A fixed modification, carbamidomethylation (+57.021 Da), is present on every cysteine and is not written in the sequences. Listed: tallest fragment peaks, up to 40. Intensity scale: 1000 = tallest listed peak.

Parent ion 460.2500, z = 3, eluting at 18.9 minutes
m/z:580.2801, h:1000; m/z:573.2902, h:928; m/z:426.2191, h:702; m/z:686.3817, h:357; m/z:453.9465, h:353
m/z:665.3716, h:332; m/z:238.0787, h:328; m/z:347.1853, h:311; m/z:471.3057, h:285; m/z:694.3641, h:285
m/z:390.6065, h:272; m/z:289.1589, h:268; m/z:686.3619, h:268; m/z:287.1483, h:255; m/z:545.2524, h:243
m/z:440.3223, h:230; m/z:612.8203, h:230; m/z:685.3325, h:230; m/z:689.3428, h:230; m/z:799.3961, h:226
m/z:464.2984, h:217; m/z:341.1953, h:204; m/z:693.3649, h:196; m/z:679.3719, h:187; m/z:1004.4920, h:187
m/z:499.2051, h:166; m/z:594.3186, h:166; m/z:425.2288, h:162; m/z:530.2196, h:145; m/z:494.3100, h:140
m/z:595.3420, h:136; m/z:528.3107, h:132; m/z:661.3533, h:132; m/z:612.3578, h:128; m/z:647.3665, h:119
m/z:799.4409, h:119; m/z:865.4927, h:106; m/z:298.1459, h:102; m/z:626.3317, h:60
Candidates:
1) KGEHGALLFHNR, 90%
Calculated mass: 1377.7266 Da | Explained intensity: 43% | Observed mass: 1377.728 Da | Order not shown by the fragments: K1-A6, N11-R12
Assignments: 580.2801 b6, 573.2902 y4, 426.2191 y3, 686.3817 y5, 665.3716 a7, 347.1853 b7++, 289.1589 y2, 287.1483 y4++, 693.3649 b7

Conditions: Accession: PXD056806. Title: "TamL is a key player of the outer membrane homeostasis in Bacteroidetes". Organism of origin: Flavobacterium johnsoniae. Experimental condition: medium: CYE medium. Digestion enzyme: trypsin. The mass spectrometer used for acquisition was timsTOF Pro.